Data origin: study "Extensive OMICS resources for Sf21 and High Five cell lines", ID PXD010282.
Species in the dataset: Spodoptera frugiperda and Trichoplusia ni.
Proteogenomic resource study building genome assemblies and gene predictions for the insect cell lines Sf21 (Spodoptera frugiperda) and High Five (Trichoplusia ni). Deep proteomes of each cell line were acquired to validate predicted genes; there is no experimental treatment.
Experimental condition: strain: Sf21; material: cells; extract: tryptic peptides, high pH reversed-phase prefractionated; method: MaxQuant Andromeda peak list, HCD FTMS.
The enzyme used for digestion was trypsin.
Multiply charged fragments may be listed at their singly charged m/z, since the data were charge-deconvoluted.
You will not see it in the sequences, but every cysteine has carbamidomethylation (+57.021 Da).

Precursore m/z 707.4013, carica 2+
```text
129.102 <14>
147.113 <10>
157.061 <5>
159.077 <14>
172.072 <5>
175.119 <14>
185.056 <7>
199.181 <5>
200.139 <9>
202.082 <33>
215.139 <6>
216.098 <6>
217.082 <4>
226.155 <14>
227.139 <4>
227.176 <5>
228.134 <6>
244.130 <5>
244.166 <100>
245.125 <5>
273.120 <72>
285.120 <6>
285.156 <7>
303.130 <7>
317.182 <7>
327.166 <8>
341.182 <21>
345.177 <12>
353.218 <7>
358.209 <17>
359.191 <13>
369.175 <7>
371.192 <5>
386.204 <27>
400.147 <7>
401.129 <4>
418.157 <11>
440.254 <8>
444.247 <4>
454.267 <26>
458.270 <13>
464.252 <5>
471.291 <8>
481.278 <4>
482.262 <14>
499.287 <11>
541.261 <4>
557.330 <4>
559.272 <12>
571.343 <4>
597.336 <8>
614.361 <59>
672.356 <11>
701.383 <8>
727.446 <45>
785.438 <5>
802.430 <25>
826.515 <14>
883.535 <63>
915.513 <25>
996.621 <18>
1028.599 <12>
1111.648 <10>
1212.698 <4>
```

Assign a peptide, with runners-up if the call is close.
TGNLLITSGVVDPK, confident

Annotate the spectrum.
129.102 -> y_1-H2O | 147.113 -> y_1 | 159.077 -> b_2 | 172.072 -> int(GN) | 199.181 -> int(LL-CO) | 200.139 -> int(NL-CO) | 215.139 -> int(IT) | 226.155 -> y_2-H2O | 227.139 -> y_2-NH3 | 227.176 -> int(LL) | 228.134 -> int(NL) | 244.130 -> int(SGV) | 244.166 -> y_2 | 245.125 -> a_3 | 273.120 -> b_3 | 285.156 -> int(GNL) | 341.182 -> y_3-H2O | 345.177 -> int(TSGV) | 358.209 -> a_4 | 359.191 -> y_3 | 369.175 -> b_4-NH3 | 371.192 -> int(GVVD) | 386.204 -> b_4 | 440.254 -> y_4-H2O | 471.291 -> a_5 | 481.278 -> b_5-H2O | 482.262 -> b_5-NH3 | 499.287 -> b_5 | 557.330 -> y_5 | 571.343 -> y_11^2+ | 701.383 -> y_7 | 802.430 -> y_8 | 915.513 -> y_9 | 1028.599 -> y_10

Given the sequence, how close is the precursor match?
Using the theoretical m/z of 707.4010, one obtains an error of +0.4 ppm.

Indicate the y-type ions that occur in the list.
y1, y2, y3, y5, y7, y8, y9, y10 and y11.

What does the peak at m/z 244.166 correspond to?
The ion y_2 accounts for m/z 244.166: the last 2 residues (PK), charge 1+.